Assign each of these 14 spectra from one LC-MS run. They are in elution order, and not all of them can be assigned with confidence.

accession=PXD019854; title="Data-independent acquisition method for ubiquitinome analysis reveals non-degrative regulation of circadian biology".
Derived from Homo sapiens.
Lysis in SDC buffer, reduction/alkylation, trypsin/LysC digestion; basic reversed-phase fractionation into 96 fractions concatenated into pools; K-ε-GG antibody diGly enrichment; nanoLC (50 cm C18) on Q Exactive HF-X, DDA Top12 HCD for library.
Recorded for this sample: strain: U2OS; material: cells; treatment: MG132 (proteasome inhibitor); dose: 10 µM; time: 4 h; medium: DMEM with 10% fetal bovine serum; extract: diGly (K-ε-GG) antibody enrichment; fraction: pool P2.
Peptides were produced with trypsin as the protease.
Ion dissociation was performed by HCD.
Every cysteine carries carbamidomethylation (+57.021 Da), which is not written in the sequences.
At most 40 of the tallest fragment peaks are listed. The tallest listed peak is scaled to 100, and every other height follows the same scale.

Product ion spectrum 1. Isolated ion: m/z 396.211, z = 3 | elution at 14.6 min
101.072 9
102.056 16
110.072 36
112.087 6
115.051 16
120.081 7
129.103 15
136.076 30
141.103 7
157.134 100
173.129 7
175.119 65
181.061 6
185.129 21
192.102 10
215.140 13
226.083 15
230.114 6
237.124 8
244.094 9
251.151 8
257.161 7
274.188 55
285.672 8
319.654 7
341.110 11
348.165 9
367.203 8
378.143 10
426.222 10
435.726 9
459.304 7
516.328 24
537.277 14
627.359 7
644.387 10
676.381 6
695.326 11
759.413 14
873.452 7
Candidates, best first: {"ALENDQK(gg)VR": 0.99}
Neutral mass: 1185.611 Da
Fragment matches: 101.07 = imm(Q), 102.06 = imm(E), 112.09 = imm(R-NH3), 157.13 = a2, 175.12 = y1, 185.13 = b2, 226.08 = EN-H2O internal, 244.09 = EN internal, 257.16 = y2-NH3, 274.19 = y2, 516.33 = y3, 627.36 = y4-NH3, 644.39 = y4, 759.41 = y5, 873.45 = y6

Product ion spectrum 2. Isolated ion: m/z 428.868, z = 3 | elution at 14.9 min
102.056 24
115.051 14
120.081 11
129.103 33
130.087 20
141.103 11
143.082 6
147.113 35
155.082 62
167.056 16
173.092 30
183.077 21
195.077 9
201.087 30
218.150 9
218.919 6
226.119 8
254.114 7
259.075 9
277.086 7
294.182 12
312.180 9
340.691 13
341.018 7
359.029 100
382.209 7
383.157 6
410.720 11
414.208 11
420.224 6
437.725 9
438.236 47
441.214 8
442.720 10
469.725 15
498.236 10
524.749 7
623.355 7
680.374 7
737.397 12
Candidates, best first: {"EAAEM(ox)GK(gg)GSFK": 0.99}
Neutral mass: 1283.582 Da
Fragment matches: 102.06 = a1, 120.08 = imm(F), 129.10 = y1-H2O, 130.09 = y1-NH3, 143.08 = AA internal, 147.11 = y1, 173.09 = a2, 183.08 = b2-H2O, 201.09 = b2, 254.11 = b3-H2O, 259.08 = EM(ox)-H2O internal, 277.09 = EM(ox) internal, 294.18 = y2, 340.69 = y5++, 383.16 = b4-H2O, 410.72 = y7-CH4SO++, 420.22 = y4-H2O, 438.24 = y4, 442.72 = y7++, 498.24 = y8-H2O++, 680.37 = y5, 737.40 = y6

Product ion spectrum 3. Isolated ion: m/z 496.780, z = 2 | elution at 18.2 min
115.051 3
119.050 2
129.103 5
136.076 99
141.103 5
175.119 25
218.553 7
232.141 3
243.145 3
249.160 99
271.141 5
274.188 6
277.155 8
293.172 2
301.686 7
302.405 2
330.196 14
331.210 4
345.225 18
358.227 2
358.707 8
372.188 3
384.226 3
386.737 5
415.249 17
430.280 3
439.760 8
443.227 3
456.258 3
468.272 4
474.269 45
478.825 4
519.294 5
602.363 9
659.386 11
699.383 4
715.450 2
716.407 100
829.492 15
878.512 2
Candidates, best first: {"YIK(gg)EAVR": 0.99}
Neutral mass: 991.545 Da
Fragment matches: 136.08 = imm(Y), 175.12 = y1, 249.16 = a2, 274.19 = y2, 277.16 = b2, 345.23 = y3, 358.71 = y5++, 372.19 = K(gg)E internal, 415.25 = y6++, 443.23 = K(gg)EA internal, 456.26 = y4-H2O, 474.27 = y4, 519.29 = b3, 699.38 = y5-NH3, 716.41 = y5, 829.49 = y6

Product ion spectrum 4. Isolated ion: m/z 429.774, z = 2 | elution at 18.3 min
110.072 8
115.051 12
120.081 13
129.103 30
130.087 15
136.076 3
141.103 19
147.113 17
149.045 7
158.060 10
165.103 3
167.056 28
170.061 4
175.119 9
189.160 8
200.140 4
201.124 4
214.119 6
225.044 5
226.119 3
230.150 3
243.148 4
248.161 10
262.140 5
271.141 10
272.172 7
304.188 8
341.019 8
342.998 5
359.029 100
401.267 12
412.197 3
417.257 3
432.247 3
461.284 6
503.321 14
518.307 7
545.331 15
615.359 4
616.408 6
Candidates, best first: {"K(gg)LAAITK": 0.90}
Neutral mass: 857.533 Da
Fragment matches: 129.10 = y1-H2O, 130.09 = y1-NH3, 147.11 = y1, 230.15 = y2-H2O, 248.16 = y2, 503.32 = y5, 616.41 = y6

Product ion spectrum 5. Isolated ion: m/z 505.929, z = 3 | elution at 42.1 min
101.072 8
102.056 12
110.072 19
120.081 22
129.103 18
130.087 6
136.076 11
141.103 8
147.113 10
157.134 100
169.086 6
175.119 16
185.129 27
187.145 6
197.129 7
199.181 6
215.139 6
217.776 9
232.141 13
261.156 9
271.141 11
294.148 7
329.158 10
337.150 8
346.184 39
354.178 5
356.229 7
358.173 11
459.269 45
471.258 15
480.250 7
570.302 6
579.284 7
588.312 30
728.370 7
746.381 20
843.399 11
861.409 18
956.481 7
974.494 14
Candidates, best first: {"ALDK(gg)LDGTEINGR": 0.99}
Neutral mass: 1514.765 Da
Fragment matches: 102.06 = imm(E), 157.13 = a2, 175.12 = y1, 185.13 = b2, 232.14 = y2, 329.16 = y3-NH3, 346.18 = y3, 356.23 = K(gg)L internal, 358.17 = DK(gg) internal, 459.27 = y4, 471.26 = LDK(gg) internal, 570.30 = y5-H2O, 588.31 = y5, 728.37 = y7-H2O, 746.38 = y7, 843.40 = y8-H2O, 861.41 = y8, 956.48 = y9-H2O, 974.49 = y9

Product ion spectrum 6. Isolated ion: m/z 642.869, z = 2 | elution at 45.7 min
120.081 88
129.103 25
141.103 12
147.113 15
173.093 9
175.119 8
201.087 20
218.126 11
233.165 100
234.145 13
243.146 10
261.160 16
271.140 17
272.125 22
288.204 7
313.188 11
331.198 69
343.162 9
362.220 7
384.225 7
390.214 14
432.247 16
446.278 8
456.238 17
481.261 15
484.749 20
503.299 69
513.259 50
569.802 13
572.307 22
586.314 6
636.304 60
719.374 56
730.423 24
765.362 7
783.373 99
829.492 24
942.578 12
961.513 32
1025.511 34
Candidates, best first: {"AEAALVAK(gg)ELR": 0.90}
Neutral mass: 1283.723 Da
Fragment matches: 173.09 = a2, 175.12 = y1, 201.09 = b2, 272.13 = b3, 288.20 = y2, 343.16 = b4, 730.42 = y5, 829.49 = y6, 942.58 = y7

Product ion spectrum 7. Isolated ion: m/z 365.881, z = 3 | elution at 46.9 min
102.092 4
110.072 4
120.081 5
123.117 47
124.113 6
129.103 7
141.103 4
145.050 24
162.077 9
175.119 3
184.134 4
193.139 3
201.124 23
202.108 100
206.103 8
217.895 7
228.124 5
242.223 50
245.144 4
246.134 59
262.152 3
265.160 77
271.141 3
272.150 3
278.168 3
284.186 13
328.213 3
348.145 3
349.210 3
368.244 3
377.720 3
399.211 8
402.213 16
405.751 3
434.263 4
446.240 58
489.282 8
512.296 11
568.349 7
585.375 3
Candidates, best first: {"DILK(gg)IHSR": 0.80, "DILK(gg)LHSR": 0.05}
These differ only by I and L, which have the same mass.
Neutral mass: 1094.621 Da
Fragment matches under the best match: 110.07 = imm(H), 175.12 = y1, 201.12 = a2, 262.15 = y2, 377.72 = y5++, 399.21 = y3, 434.26 = y6++, 512.30 = y4

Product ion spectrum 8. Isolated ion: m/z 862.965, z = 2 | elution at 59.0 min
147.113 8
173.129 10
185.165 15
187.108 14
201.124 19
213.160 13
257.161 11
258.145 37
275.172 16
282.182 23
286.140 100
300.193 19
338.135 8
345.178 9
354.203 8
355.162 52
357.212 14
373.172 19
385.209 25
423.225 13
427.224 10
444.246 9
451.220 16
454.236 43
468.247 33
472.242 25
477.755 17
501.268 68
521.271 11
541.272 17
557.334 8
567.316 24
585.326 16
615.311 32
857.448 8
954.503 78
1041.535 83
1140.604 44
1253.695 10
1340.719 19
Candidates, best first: {"GDIVSLVSPK(gg)NPEQK": 0.99}
Neutral mass: 1723.915 Da
Fragment matches: 147.11 = y1, 173.13 = SL-CO internal, 185.17 = IV-CO internal, 187.11 = VS internal, 201.12 = SL internal, 213.16 = IV internal, 257.16 = y2-H2O, 258.15 = a3, 275.17 = y2, 282.18 = IVS-H2O internal, 286.14 = b3, 300.19 = IVS internal, 355.16 = PEQ internal, 357.21 = a4, 385.21 = b4, 444.25 = a5, 472.24 = b5, 477.76 = y7++, 501.27 = y4, 521.27 = y8++, 541.27 = SPK(gg)N internal, 557.33 = a6, 567.32 = b6-H2O, 585.33 = b6, 615.31 = y5, 857.45 = y6, 954.50 = y7, 1041.54 = y8, 1140.60 = y9, 1253.70 = y10, 1340.72 = y11

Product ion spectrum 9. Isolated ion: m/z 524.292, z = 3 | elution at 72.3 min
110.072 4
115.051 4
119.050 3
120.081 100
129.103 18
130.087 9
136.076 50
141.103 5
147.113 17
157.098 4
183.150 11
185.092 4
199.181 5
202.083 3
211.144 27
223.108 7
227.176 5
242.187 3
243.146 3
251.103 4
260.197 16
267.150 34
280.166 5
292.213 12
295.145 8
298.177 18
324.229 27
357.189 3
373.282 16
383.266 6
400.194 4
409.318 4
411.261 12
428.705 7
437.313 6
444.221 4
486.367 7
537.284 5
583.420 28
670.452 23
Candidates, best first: {"FFK(gg)NSYSPLLLK": 0.99}
Neutral mass: 1569.854 Da
Fragment matches: 120.08 = imm(F), 129.10 = y1-H2O, 130.09 = y1-NH3, 136.08 = imm(Y), 147.11 = y1, 157.10 = SP-CO internal, 183.15 = PL-CO internal, 185.09 = SP internal, 199.18 = LL-CO internal, 202.08 = NS internal, 211.14 = PL internal, 223.11 = SY-CO internal, 227.18 = LL internal, 242.19 = y2-H2O, 251.10 = SY internal, 260.20 = y2, 267.15 = a2, 280.17 = SPL-H2O internal, 292.21 = y5++, 295.15 = b2, 298.18 = SPL internal, 324.23 = PLL internal, 357.19 = K(gg)N internal, 373.28 = y3, 411.26 = SPLL internal, 437.31 = PLLL internal, 444.22 = K(gg)NS internal, 486.37 = y4, 537.28 = b3, 583.42 = y5, 670.45 = y6

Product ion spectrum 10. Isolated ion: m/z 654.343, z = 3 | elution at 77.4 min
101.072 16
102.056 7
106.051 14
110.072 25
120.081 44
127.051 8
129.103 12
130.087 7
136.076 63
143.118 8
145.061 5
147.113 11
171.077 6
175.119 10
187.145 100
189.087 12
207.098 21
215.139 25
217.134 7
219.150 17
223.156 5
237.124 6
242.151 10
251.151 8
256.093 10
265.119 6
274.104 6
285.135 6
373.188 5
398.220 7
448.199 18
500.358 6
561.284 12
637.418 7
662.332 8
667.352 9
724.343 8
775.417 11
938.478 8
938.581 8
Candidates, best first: {"GSELQLPFQACLK(gg)VEK": 0.85, "GSELQLPFQACLKVEK(gg)": 0.05}
Localization is not certain.
Neutral mass: 1960.007 Da
Fragment matches under the best match: 101.07 = imm(Q), 102.06 = imm(E), 120.08 = imm(F), 127.05 = b2-H2O, 129.10 = y1-H2O, 130.09 = y1-NH3, 145.06 = b2, 147.11 = y1, 256.09 = b3-H2O, 274.10 = b3, 667.35 = y10++

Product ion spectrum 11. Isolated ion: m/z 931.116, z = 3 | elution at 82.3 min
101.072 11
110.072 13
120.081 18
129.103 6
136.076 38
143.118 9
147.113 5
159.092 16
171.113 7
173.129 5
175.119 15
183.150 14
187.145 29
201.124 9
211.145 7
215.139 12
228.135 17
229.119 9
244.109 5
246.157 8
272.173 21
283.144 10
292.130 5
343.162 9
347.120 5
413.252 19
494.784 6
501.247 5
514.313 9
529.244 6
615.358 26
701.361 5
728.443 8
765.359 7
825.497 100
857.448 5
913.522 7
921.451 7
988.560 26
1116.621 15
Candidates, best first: {"GGLDWCNAGWLSDGSVQYPITK(gg)PR": 0.90}
Neutral mass: 2790.326 Da
Fragment matches: 101.07 = imm(Q), 136.08 = imm(Y), 143.12 = GL-CO internal, 159.09 = imm(W), 171.11 = GL internal, 173.13 = LS-CO internal, 175.12 = y1, 183.15 = PI-CO internal, 187.15 = IT-CO internal, 201.12 = LS internal, 211.15 = PI internal, 215.14 = IT internal, 228.14 = b3, 229.12 = LD internal, 244.11 = GW internal, 272.17 = y2, 292.13 = QY internal, 343.16 = b4, 347.12 = WC internal, 413.25 = y6++, 494.78 = y7++, 501.25 = a5, 514.31 = y3, 529.24 = b5, 615.36 = y4, 728.44 = y5, 825.50 = y6, 988.56 = y7, 1116.62 = y8

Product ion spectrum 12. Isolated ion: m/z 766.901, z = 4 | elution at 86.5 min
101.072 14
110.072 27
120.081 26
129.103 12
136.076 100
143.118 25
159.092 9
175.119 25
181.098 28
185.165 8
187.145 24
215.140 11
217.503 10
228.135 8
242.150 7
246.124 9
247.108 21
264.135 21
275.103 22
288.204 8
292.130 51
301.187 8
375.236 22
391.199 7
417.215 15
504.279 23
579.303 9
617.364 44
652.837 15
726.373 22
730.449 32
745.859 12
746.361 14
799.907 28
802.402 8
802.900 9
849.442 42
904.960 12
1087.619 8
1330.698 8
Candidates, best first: {"QYGITLYSHPYGGALLNEDK(gg)ILESIR": 0.90}
Neutral mass: 3063.575 Da
Fragment matches: 101.07 = a1, 110.07 = imm(H), 136.08 = imm(Y), 175.12 = y1, 187.15 = IT-CO internal, 215.14 = IT internal, 228.14 = LN internal, 242.15 = GAL internal, 264.14 = a2, 275.10 = b2-NH3, 288.20 = y2, 292.13 = b2, 375.24 = y3, 504.28 = y4, 617.36 = y5, 730.45 = y6, 745.86 = b14-H2O++, 746.36 = b14-H2O++ iso1, 802.40 = b15-H2O++, 802.90 = b15-NH3++, 1087.62 = y8, 1330.70 = y10

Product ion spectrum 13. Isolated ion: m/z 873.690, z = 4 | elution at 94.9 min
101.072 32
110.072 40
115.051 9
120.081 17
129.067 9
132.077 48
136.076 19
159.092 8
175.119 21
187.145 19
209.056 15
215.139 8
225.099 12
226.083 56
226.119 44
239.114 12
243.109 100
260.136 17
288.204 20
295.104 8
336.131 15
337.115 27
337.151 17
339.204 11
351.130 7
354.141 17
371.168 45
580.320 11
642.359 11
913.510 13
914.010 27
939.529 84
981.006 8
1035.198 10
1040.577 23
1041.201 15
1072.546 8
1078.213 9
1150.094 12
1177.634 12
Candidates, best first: {"NQQPQINEEISHLISFCLYHTPVTPQELR": 0.90}
Neutral mass: 3490.731 Da
Fragment matches: 101.07 = imm(Q), 110.07 = imm(H), 120.08 = imm(F), 136.08 = imm(Y), 175.12 = y1, 225.10 = b2-H2O, 226.08 = b2-NH3, 226.12 = QP internal, 239.11 = HT internal, 243.11 = b2, 288.20 = y2, 339.20 = PQI internal, 354.14 = b3-NH3, 371.17 = b3, 580.32 = y10-H2O++, 642.36 = y5, 939.53 = y8, 981.01 = y16++, 1040.58 = y9, 1041.20 = y26+++, 1177.63 = y10

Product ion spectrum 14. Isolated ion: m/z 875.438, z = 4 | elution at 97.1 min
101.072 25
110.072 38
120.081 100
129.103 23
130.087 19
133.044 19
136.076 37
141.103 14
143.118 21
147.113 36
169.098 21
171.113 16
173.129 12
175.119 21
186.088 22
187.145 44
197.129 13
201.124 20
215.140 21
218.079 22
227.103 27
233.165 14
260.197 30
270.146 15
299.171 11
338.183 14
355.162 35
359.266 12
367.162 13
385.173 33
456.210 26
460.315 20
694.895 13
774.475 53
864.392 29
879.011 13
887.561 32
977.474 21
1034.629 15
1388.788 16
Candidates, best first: {"TVHYYAELGQCSVFPATDAPEQFISQVTVLK": 0.90}
Neutral mass: 3497.723 Da
Fragment matches: 101.07 = imm(Q), 110.07 = imm(H), 120.08 = imm(F), 129.10 = y1-H2O, 130.09 = y1-NH3, 133.04 = imm(C(cam)), 136.08 = imm(Y), 141.10 = PA-CO internal, 143.12 = LG-CO internal, 147.11 = y1, 169.10 = PA internal, 171.11 = LG internal, 173.13 = a2, 186.09 = GQ internal, 201.12 = b2, 227.10 = PE internal, 260.20 = y2, 270.15 = PAT internal, 299.17 = LGQ internal, 338.18 = b3, 355.16 = PEQ internal, 359.27 = y3, 385.17 = PATD internal, 456.21 = PATDA internal, 460.32 = y4, 694.90 = y12++, 774.48 = y7, 864.39 = b7, 887.56 = y8, 977.47 = b8, 1034.63 = y9, 1388.79 = y12